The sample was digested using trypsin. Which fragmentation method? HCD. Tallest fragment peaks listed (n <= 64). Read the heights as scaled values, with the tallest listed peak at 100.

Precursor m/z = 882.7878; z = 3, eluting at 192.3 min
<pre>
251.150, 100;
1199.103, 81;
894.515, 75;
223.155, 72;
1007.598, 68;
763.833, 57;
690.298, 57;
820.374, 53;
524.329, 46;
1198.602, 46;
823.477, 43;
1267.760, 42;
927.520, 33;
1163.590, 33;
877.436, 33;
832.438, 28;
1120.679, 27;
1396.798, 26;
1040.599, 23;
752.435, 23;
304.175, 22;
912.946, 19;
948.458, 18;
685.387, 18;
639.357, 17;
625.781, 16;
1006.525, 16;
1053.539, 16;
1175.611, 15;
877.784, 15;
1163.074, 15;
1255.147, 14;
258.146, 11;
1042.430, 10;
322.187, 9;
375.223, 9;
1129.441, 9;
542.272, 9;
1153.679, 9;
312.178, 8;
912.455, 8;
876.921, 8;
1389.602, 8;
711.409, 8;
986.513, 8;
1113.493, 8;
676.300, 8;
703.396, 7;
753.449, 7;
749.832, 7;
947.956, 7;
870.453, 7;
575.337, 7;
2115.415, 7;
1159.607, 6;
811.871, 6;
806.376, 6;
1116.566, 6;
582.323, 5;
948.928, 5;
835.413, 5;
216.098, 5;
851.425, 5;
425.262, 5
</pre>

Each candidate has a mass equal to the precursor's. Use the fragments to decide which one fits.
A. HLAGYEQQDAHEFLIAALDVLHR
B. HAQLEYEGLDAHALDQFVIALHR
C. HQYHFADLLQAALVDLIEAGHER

A.

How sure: firm
Marked peaks:
m/z 251.150: b2
m/z 1199.103: y21²⁺ M+1
m/z 894.515: y8
m/z 223.155: a2
m/z 1007.598: y9
m/z 763.833: b13²⁺
m/z 690.298: b12²⁺
m/z 820.374: b14²⁺
m/z 524.329: y4
m/z 1198.602: y21²⁺
m/z 823.477: y7
m/z 1267.760: y11
m/z 1120.679: y10
m/z 1396.798: y12
m/z 752.435: y6
m/z 304.175: b3-H2O
m/z 639.357: y5
m/z 625.781: b11²⁺
m/z 1163.074: y20²⁺
m/z 1255.147: y22²⁺
m/z 322.187: b3
m/z 542.272: b5
m/z 312.178: y2
m/z 876.921: b15²⁺
m/z 1113.493: b10
m/z 947.956: b17²⁺
m/z 811.871: b14-NH3²⁺
m/z 425.262: y3